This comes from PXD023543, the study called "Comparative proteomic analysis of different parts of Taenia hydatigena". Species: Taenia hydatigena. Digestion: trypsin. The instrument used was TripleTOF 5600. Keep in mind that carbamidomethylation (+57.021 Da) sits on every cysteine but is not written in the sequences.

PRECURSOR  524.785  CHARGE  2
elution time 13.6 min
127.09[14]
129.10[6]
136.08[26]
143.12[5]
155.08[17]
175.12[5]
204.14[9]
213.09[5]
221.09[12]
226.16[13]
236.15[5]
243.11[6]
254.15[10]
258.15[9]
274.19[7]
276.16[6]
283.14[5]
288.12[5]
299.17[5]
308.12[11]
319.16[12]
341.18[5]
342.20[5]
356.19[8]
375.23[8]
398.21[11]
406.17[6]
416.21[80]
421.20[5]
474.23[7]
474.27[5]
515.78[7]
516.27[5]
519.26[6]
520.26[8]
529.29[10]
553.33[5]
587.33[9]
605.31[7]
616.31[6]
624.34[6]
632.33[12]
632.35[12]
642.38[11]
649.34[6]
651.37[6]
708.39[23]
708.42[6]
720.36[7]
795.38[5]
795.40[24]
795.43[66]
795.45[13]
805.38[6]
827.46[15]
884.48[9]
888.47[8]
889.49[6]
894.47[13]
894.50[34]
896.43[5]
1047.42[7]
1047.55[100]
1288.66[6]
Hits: {"GPVSGYIVEK": "99%"}
Mods: none; Monoisotopic mass: 1047.5601 Da; Intensity explained: 35%; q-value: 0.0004; Neutral mass: 1047.555 Da
Fragment assignments:
276.16,y(2)
375.23,y(3)
651.37,y(5)
708.39,y(6)
795.43,y(7)
894.50,y(8)
155.08,b(2)
254.15,b(3)
341.18,b(4)
398.21,b(5)
129.10,y(1)-H2O
258.15,y(2)-H2O
127.09,a(2)
226.16,a(3)
515.78,parent-H2O(2+)
516.27,parent-NH3(2+)
308.12,int(SGY)
342.20,int(IVE)
136.08,imm Y